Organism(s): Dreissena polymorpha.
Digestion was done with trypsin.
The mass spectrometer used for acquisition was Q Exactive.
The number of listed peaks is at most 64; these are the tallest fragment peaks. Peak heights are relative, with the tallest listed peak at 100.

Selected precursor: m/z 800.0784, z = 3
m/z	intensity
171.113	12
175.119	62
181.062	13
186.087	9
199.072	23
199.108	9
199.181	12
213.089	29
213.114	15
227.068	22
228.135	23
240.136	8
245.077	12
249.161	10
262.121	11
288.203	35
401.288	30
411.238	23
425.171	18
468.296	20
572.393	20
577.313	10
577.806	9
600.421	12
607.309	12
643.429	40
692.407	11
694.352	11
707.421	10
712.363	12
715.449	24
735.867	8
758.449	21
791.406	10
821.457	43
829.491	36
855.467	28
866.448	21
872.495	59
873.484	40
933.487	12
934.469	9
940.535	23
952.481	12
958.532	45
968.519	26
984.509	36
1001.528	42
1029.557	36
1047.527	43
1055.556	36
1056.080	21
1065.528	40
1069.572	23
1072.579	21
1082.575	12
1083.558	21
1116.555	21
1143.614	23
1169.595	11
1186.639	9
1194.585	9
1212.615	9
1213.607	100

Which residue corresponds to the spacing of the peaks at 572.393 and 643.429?
Subtraction gives 71.036, which matches the residue mass of alanine (A) (71.037).

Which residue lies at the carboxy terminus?
R = arginine.

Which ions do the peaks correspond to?
175.119: y1
872.495: y7
1047.527: b10-H2O
1001.528: y8
643.429: y5
1065.528: b10
1055.556: y9-NH3
984.509: y8-NH3
288.203: y2
401.288: y3
213.089: int. DP
855.467: y7-NH3
227.068: b2-H2O
758.449: y6
1072.579: y9
572.393: y4
468.296: int. PTLR
425.171: b4-H2O
245.077: b2
712.363: b6
933.487: b9-H2O
171.113: int. PT-CO
262.121: int. NF
1169.595: y10-NH3
694.352: b6-H2O
791.406: b7-H2O
934.469: b9-NH3
1194.585: b11-H2O
1212.615: b11
199.108: int. PT
186.087: int. AN
1186.639: y10
240.136: int. PAA

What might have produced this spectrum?
- EDPTLRPAANFNAENDAK[Carbamyl]ILR, probable, 90%

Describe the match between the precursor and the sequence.
Computed m/z 800.0752, giving +4.0 ppm error.

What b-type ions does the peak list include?
b2, b6, b10 and b11.

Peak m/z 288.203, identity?
The peak at m/z 288.203 is y2: the last 2 residues (LR), charge 1+.

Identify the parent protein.
Annexin (DPMN_025094, A0A9D4LQG7), residues 248 to 268.